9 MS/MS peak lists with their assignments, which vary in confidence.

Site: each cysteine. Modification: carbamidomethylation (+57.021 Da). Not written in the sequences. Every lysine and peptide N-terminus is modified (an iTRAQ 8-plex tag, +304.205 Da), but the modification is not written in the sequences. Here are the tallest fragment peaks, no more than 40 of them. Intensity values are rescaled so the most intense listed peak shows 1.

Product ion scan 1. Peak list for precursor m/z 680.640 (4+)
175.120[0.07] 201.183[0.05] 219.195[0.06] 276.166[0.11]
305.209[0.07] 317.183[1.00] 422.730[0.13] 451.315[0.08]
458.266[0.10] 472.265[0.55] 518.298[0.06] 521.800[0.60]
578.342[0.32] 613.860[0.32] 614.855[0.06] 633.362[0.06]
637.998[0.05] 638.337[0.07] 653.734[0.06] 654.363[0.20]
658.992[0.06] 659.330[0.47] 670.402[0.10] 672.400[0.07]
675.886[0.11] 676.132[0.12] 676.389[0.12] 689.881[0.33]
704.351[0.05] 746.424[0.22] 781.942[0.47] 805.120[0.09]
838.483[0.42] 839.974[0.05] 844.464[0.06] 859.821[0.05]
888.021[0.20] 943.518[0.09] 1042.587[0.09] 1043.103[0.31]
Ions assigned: {"y(1)": 175.120, "y(2)": 276.166, "y(4)": 518.298, "y(6)": 704.351, "y(9)^2": 654.363, "y(10)^2": 689.881, "y(11)^2": 746.424, "y(12)^2": 781.942, "y(13)^2": 838.483, "y(14)^2": 888.021, "b(3)": 633.362, "b(3)^2": 317.183, "b(5)": 844.464, "b(5)^2": 422.730, "b(6)": 943.518, "b(6)^2": 472.265, "b(7)": 1042.587, "b(7)^2": 521.800, "b(8)^2": 578.342, "b(9)^2": 613.860, "b(10)^2": 670.402, "parent-NH3^4": 675.886, "parent-NH3^4 M+1": 676.132, "parent-NH3^4 M+2": 676.389}
Putative peptide: RGDPNVVIALAGNKADLETR selected as M+2 (99%)
Monoisotopic mass: 2716.5445 Da
Source protein: Uncharacterized protein (Rab5a, B7FSB0)
Location: 116-135

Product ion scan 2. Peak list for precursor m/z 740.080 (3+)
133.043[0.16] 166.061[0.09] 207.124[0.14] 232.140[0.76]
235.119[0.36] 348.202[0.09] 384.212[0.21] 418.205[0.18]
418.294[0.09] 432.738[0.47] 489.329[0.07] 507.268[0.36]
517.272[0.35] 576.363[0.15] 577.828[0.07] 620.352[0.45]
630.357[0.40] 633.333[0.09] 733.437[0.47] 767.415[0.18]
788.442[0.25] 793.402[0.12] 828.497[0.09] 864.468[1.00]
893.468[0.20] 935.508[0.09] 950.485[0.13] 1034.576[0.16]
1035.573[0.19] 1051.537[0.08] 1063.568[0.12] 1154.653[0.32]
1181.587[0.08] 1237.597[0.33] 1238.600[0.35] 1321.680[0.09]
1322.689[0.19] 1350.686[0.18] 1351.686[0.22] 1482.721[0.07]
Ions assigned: {"y(7)": 828.497, "y(10)": 1154.653, "y(10)^2": 577.828, "b(1)": 418.294, "b(2)": 489.329, "b(3)": 576.363, "b(5)": 788.442, "b(6)": 935.508, "b(7)": 1063.568, "a(7)": 1035.573}
Putative peptide: IASPDFQPTQQDILLAR selected as M+1 (90%)
Monoisotopic mass: 2216.2108 Da
Source protein: Uncharacterized protein (PTTT1_LOCUS7780, A0A8J9SX14)
Location: 30-46

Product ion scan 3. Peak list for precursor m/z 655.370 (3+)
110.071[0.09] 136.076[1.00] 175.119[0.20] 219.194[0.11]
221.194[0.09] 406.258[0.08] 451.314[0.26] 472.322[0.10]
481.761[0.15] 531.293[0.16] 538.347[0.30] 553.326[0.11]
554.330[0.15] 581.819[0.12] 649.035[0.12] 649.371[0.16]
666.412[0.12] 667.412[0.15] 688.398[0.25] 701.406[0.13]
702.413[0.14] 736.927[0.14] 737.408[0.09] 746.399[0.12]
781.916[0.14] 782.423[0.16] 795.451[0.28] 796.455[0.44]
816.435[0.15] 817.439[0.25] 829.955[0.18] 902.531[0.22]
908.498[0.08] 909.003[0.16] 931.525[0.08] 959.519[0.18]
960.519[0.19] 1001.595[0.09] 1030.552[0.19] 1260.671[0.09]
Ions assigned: {"y(1)": 175.119, "y(4)": 472.322, "y(6)": 688.398, "y(8)": 902.531, "y(9)": 1001.595, "y(13)^2": 736.927, "b(6)^2": 481.761, "b(7)^2": 531.293, "b(8)^2": 581.819, "b(11)^2": 746.399, "b(12)^2": 781.916, "b(13)-NH3^2": 829.955, "parent-H2O^3": 649.035, "parent-NH3^3": 649.371, "b(12)^2 M+1": 782.423}
Putative peptide: ADRESVVTLSEAILR selected as M+1 (99%)
Monoisotopic mass: 1962.1053 Da
Source protein: Ferredoxin--nitrite reductase, chloroplastic (PTTT1_LOCUS13892, A0A8J9SIH4)
Location: 201-215

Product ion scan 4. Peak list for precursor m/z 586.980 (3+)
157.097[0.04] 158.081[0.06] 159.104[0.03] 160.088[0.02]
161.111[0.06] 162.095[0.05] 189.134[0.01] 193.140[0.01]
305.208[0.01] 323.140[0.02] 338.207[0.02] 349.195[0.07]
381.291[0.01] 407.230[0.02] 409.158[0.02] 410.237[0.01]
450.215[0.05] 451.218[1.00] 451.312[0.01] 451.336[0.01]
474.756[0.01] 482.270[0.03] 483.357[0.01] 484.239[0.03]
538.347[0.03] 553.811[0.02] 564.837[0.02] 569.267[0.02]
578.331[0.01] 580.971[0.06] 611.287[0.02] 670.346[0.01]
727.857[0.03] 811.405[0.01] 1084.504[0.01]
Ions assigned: {"y(1)": 451.312, "y(2)": 538.347, "y(3)^2": 338.207, "y(5)^2": 410.237, "y(6)^2": 474.756, "y(9)^2": 670.346, "b(4)": 811.405, "b(7)": 1084.504, "b(8)^2": 611.287, "parent-H2O^3": 580.971}
Putative peptide: DVYEQ(deam)GSHSK (65%)

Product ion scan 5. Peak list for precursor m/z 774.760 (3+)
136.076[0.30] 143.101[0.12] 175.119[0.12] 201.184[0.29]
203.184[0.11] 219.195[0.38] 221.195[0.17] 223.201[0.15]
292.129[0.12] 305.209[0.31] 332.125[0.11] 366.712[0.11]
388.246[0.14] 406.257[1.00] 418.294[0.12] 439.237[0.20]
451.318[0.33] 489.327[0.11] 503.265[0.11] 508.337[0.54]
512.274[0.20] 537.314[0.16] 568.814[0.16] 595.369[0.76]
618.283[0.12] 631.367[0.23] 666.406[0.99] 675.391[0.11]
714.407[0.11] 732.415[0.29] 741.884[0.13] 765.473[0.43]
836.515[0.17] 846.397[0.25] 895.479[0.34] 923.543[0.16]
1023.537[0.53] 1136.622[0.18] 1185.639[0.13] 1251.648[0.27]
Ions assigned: {"y(1)": 451.318, "y(2)": 508.337, "y(3)": 595.369, "y(4)": 666.406, "y(5)": 765.473, "y(6)": 836.515, "y(7)": 923.543, "y(9)": 1185.639, "b(1)": 406.257, "b(3)": 631.367, "b(4)": 732.415, "b(5)": 895.479, "b(6)": 1023.537, "b(7)": 1136.622, "b(8)": 1251.648, "b(4)-H2O": 714.407, "int. YQ": 292.129, "int. PQTYQ": 618.283, "immonium Y": 136.076, "whole tag": 305.209}
Putative peptide: TPQTYQIDFSAVASGK selected as M+1 (99%)
Monoisotopic mass: 2320.2524 Da
Source protein: Uncharacterized protein (PTTT1_LOCUS36034, A0A8J9X5T5)
Location: 12-27

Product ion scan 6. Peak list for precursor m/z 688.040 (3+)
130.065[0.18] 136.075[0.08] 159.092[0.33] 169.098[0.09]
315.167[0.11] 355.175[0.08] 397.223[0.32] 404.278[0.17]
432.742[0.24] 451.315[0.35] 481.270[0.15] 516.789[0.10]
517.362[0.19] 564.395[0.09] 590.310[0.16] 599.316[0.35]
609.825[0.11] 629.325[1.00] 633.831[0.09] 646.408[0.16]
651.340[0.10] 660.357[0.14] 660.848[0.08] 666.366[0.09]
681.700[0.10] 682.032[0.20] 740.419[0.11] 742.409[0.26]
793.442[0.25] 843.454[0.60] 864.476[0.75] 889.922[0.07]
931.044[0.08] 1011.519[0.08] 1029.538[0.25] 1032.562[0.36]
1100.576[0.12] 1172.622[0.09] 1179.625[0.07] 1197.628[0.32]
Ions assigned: {"y(5)": 629.325, "y(5)^2": 315.167, "y(6)": 742.409, "y(7)": 843.454, "y(8)": 1029.538, "y(9)": 1100.576, "y(10)": 1197.628, "y(10)^2": 599.316, "b(1)": 404.278, "b(2)": 517.362, "b(3)": 646.408, "b(4)": 793.442, "b(5)": 864.476, "b(7)": 1032.562, "y(8)-H2O": 1011.519, "y(10)-H2O": 1179.625, "y(10)-H2O^2": 590.310, "parent-H2O^3": 681.700, "parent-NH3^3": 682.032, "int. AP": 169.098, "int. PAW": 355.175, "immonium W": 159.092}
Putative peptide: VIEM(ox)APAWTLPDELR selected as M+1 (99%)
Monoisotopic mass: 2060.0919 Da
Source protein: pyruvate carboxylase (PYC2, B7GA98)
Location: 333-347

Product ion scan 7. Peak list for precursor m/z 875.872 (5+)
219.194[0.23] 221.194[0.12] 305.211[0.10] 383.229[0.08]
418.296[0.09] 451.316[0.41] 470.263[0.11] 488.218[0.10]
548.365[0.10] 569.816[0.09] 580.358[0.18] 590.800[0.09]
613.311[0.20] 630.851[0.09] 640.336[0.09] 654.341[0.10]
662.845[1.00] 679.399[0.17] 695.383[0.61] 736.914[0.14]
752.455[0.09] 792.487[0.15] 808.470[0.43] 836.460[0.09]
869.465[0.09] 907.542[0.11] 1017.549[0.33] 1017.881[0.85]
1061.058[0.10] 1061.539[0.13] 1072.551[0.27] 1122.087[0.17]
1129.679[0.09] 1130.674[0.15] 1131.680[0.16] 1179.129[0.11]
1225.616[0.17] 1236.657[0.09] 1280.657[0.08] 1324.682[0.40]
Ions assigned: {"y(1)": 451.316, "y(2)": 580.358, "y(3)": 695.383, "y(4)": 808.470, "y(5)": 907.542, "y(8)": 1280.657, "y(22)^3": 1017.549, "b(1)": 418.296, "b(3)": 679.399, "b(4)": 792.487, "b(8)": 1225.616, "b(9)": 1324.682, "int. VPSV": 383.229, "int. PSVVS": 470.263, "whole tag": 305.211, "y(22)^3 M+1": 1017.881}
Putative peptide: LNFLM(ox)DGNVPSVVSLDNEKVAQVDEEVLDEK selected as M+1 (70%); alternatively LNFLM(ox)DGNVPSVVSLDNEKVAQ(deam)VDEEVLDEK (10%); alternatively LNFLM(ox)DGNVPSVVSLDN(deam)EKVAQVDEEVLDEK (10%)
Source protein: Clu domain-containing protein (PHATRDRAFT_43732, B7FT97)
Location: 186-216

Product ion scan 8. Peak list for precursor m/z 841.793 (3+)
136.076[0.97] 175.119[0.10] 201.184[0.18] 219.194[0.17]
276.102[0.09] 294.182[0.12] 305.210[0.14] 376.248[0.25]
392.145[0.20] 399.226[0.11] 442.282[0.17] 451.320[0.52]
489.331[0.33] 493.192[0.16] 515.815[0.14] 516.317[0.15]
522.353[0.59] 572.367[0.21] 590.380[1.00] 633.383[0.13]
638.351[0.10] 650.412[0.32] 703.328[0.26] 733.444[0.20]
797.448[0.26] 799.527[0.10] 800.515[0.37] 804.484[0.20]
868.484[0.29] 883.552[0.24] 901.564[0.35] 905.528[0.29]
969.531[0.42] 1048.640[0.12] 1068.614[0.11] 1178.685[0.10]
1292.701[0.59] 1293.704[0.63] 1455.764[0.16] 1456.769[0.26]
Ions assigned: {"y(1)": 451.320, "y(2)": 522.353, "y(3)": 650.412, "y(4)": 797.448, "y(4)^2": 399.226, "y(5)": 868.484, "y(6)": 969.531, "b(1)": 376.248, "b(2)": 489.331, "b(3)": 590.380, "b(5)": 800.515, "b(6)": 901.564, "b(7)": 1048.640, "b(9)": 1292.701, "b(10)": 1455.764, "y(3)-NH3": 633.383, "y(4)-CH4SO": 733.444, "y(5)-CH4SO": 804.484, "y(6)-CH4SO": 905.528, "b(3)-H2O": 572.367, "b(6)-H2O": 883.552, "int. M(ox)Q": 276.102, "int. FQ(deam)D": 392.145, "int. TFQ(deam)D": 493.192, "int. PLTFQ(deam)D": 703.328, "immonium Y": 136.076, "whole tag": 305.210, "b(9) M+1": 1293.704, "b(10) M+1": 1456.769}
Putative peptide: ALTPLTFQ(deam)DYVTAM(ox)QAK (95%)
Monoisotopic mass: 2522.3552 Da
Source protein: Uncharacterized protein (PTTT1_LOCUS16749, A0A8J9STN8)
Location: 43-59

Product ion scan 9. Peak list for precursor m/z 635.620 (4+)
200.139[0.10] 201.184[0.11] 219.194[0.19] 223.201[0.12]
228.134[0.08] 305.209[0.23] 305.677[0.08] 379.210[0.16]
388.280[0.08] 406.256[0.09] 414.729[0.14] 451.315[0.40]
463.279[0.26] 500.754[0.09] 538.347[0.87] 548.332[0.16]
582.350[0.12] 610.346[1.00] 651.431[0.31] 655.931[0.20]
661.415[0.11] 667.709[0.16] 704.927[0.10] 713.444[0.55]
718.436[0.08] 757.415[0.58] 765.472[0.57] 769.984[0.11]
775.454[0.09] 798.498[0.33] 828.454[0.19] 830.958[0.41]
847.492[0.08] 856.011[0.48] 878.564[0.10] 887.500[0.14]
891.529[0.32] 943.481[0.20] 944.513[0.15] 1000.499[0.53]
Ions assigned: {"y(1)": 451.315, "y(2)": 538.347, "y(3)": 651.431, "y(4)": 765.472, "y(5)": 878.564, "y(6)^2": 655.931, "y(7)^2": 713.444, "y(8)^2": 769.984, "y(9)^2": 798.498, "y(10)^2": 856.011, "y(11)^2": 891.529, "b(1)": 406.256, "b(2)": 463.279, "b(3)": 610.346, "b(4)": 757.415, "b(5)": 828.454, "b(6)": 943.481, "b(7)": 1000.499, "b(10)^2": 830.958, "b(11)^2": 887.500, "b(12)^2": 944.513, "y(7)-NH3^2": 704.927, "y(10)-NH3^2": 847.492, "a(3)": 582.350, "int. IN-CO": 200.139, "int. IN": 228.134, "int. DK": 548.332, "int. IDK": 661.415, "int. GIDK": 718.436, "int. DKIN": 775.454, "whole tag": 305.209}
Putative peptide: TGFFADGIDKINLSK selected as M+1 (99%)
Monoisotopic mass: 2537.4622 Da
Source protein: Pyruvate kinase (PK4, Q2TSW7)
Location: 106-120

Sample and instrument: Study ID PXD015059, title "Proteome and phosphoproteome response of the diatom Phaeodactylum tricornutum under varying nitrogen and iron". Organism of origin: Phaeodactylum tricornutum. The proteins underwent trypsin digestion. The experiment used LTQ Orbitrap Velos as its mass spectrometer.